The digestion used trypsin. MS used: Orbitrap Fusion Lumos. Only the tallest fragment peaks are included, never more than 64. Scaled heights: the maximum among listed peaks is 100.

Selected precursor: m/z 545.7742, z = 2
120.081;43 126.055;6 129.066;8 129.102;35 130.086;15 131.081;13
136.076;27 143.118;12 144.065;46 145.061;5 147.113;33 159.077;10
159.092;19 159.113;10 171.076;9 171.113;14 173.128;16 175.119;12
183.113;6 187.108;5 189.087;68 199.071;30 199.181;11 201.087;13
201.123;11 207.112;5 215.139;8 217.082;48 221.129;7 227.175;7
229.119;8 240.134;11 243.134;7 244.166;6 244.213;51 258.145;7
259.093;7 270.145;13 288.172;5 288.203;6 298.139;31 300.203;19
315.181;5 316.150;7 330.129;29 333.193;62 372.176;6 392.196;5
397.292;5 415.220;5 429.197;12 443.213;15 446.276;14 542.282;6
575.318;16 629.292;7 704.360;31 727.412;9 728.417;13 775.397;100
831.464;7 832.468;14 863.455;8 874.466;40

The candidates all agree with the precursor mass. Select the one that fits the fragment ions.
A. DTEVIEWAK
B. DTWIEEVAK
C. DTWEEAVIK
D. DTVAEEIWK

Choice D, DTVAEEIWK.

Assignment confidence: firm, 99%
Assigned peaks: 129.10: y1-H2O | 130.09: y1-NH3 | 143.12: internal VA-CO | 147.11: y1 | 159.09: Imm-W | 171.11: internal VA | 173.13: internal TV-CO | 183.11: internal TV-H2O | 189.09: a2 | 199.07: b2-H2O | 201.09: internal AE | 201.12: internal TV | 215.14: internal EI-CO | 217.08: b2 | 243.13: internal EI | 259.09: internal EE | 298.14: b3-H2O | 315.18: y2-H2O | 316.15: b3 | 330.13: internal AEE | 333.19: y2 | 372.18: internal EEI | 429.20: internal VAEE | 443.21: internal AEEI | 446.28: y3 | 575.32: y4 | 704.36: y5 | 775.40: y6 | 874.47: y7